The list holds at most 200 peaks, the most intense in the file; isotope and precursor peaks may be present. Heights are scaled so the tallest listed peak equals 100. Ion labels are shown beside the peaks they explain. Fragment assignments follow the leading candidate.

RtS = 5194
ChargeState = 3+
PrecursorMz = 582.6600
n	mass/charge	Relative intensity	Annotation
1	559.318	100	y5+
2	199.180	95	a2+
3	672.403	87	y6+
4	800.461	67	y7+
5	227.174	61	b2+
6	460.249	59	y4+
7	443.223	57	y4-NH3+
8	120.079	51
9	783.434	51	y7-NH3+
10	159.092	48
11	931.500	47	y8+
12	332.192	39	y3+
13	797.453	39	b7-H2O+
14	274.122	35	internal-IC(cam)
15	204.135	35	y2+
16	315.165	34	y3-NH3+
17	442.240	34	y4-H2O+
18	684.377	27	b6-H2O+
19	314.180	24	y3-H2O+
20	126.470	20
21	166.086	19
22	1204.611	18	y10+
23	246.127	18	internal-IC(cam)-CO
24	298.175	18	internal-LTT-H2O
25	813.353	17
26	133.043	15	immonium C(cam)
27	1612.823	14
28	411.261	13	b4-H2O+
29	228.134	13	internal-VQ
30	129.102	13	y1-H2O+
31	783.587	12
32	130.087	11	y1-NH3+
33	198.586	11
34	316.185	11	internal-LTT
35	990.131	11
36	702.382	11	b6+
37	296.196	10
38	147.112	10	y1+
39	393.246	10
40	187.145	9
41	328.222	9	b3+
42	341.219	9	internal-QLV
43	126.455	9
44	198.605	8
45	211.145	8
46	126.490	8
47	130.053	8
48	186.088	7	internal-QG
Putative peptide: LLTTIC(cam)LMQLVQQGK
Match confidence: 99%
Elemental formula: C76H136N20O22S2 | Mass error: +0.1 ppm | Bond coverage: 12 of 14 | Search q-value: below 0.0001 | Protein's organism: Sordaria macrospora | Observed mass: 1744.958 Da | Order not fixed by the main ion series: T4-I5

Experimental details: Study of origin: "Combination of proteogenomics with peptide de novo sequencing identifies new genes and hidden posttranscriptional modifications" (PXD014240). The sample was sourced from Sordaria macrospora. The sample: strain: R19027 (wild type); genotype: wild type; genome: PRJNA391581; material: mycelium; time: 7 days; medium: BMM liquid medium; method: trypsin digestion, pH 8. Proteins were cut into peptides with trypsin.